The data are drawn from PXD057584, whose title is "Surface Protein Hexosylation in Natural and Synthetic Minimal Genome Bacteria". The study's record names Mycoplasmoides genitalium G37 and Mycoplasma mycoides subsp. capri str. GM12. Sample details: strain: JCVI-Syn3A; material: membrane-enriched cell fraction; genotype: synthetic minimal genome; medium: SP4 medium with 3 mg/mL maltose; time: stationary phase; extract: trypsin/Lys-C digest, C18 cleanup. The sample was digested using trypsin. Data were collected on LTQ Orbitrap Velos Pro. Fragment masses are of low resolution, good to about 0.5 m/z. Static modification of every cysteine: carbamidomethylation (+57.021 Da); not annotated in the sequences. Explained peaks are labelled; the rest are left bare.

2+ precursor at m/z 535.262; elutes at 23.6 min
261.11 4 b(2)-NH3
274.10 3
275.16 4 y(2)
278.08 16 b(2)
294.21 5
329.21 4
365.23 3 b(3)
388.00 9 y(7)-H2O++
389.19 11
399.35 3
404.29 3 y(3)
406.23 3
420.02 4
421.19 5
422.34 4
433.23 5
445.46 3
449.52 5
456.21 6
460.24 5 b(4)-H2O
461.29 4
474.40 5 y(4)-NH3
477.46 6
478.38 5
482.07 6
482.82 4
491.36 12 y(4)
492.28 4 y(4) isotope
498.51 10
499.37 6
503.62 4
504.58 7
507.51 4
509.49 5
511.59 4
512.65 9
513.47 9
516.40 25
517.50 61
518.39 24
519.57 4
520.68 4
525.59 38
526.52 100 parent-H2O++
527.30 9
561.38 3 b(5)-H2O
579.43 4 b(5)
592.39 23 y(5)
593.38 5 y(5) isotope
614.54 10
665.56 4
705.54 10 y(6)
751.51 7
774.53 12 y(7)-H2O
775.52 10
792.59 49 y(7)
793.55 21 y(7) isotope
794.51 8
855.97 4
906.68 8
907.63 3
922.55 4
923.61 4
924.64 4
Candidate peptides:
#1 YNSLTSEQK [0.99]
Formula: C45H72N12O18; Backbone bonds with an ion: 6 of 8; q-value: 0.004; Protein: FtsX-like permease family protein (TS59_0506, A0AAE2EHA9); Location: 1227-1235; Termini: one end was not made by the enzyme; Order taken from the database: Y1-N2, Q8-K9